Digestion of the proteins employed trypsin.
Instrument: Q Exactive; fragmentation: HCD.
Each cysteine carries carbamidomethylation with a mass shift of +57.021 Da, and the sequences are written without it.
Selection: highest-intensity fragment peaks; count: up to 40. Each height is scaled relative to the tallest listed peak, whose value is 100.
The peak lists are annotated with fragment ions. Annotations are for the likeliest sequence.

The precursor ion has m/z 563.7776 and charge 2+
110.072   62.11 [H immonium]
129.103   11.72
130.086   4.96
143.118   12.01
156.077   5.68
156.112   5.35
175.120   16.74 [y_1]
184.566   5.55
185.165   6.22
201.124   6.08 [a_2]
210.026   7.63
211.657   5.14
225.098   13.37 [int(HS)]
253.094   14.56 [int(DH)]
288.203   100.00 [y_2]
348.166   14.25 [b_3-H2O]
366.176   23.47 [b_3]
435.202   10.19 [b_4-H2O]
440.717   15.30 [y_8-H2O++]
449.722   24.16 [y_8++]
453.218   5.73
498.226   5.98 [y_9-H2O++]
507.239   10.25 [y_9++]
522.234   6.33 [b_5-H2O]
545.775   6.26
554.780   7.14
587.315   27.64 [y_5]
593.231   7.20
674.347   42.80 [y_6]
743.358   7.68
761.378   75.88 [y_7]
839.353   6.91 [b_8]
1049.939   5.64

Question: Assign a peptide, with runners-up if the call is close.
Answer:
#1 LDHSSPSDLR (very high)

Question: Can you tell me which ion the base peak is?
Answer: m/z 288.203 is due to y_2, that is, the last 2 residues (LR), charge 1+.

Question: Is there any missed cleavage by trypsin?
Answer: None.

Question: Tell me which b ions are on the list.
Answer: b3 and b8.

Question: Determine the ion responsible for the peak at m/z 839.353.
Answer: The ion b_8 accounts for m/z 839.353: the first 8 residues (LDHSSPSD), charge 1+.